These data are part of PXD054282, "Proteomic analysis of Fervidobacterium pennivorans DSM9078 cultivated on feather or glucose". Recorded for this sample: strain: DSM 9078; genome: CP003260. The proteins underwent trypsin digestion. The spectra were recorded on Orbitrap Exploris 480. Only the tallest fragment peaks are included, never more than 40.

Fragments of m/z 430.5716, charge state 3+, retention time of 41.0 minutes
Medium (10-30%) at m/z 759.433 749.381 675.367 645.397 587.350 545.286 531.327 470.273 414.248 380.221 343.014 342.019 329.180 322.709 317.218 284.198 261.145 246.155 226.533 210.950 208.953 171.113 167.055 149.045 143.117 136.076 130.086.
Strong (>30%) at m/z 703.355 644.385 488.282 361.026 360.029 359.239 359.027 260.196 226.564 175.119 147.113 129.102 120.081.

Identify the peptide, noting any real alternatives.
SRIGMTGVELAR
ID confidence: 0.99
Alternatives: nothing close

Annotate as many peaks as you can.
175.119 y1
246.155 y2
359.239 y3
414.248 b4
470.273 y4-H2O
488.282 y4
545.286 b5
587.350 y5
703.355 b7

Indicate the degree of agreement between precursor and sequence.
theoretical_mz=430.5713; error=+0.6 ppm.